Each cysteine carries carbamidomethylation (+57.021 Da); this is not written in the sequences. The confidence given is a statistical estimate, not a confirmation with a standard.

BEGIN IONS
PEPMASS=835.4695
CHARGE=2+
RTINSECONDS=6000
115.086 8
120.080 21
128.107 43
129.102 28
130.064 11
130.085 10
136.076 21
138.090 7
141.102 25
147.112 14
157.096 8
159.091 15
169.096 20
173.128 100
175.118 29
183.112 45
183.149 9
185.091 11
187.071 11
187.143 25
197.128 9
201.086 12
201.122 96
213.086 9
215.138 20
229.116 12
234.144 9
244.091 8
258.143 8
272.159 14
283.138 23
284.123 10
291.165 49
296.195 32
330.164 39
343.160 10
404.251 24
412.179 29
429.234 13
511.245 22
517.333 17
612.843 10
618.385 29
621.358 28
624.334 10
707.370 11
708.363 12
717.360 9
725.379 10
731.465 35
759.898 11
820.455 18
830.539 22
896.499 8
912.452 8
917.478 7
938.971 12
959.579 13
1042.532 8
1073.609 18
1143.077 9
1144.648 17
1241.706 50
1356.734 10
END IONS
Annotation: y1 (147.112), y2 (234.144), y3 (291.165), y4 (404.251), y5 (517.333), y6 (618.385), y7 (731.465), y8 (830.539), y9 (959.579), y10 (1073.609), y11 (1144.648), y12 (1241.706), y12^2 (621.358), y13 (1356.734), b2 (201.122), b4 (429.234), y1-H2O (129.102), y1-NH3 (130.085), y12-NH3^2 (612.843), b2-H2O (183.112), b3-H2O (296.195), a2 (173.128), int PA-CO (141.102), int PA (169.096), int DP-CO (185.091), int TL-CO (187.143), int TL-H2O (197.128), int DP (213.086), int TL (215.138), int LD (229.116), int NE (244.091), int IGS (258.143), int PAN (283.138), int DPA (284.123), int TLD (330.164), int NEV (343.160), int PANE (412.179), int PANEVL (624.334)
Suggested sequence: VTLDPANEVLTLIGSK
Confidence: very strong
Modifications: none | Chemical formula: C74H128N18O25 | Calculated monoisotopic mass: 1668.9298 Da | Organism: Nitrospira moscoviensis | Observed mass: 1668.924 Da

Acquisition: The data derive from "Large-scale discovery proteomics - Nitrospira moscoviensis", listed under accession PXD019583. The sample was obtained from Nitrospira moscoviensis. Recorded for this sample: run type: fraction series; strain: M-1; genome: NZ_CP011801.1; material: cells; medium: NOB mineral salts medium with nitrite; setting: membrane bioreactor, steady state; extract: soluble protein fraction, high pH reversed-phase fractionated; fraction: high pH fraction 6. Peptides were generated by digestion with trypsin. Data were collected on Q Exactive.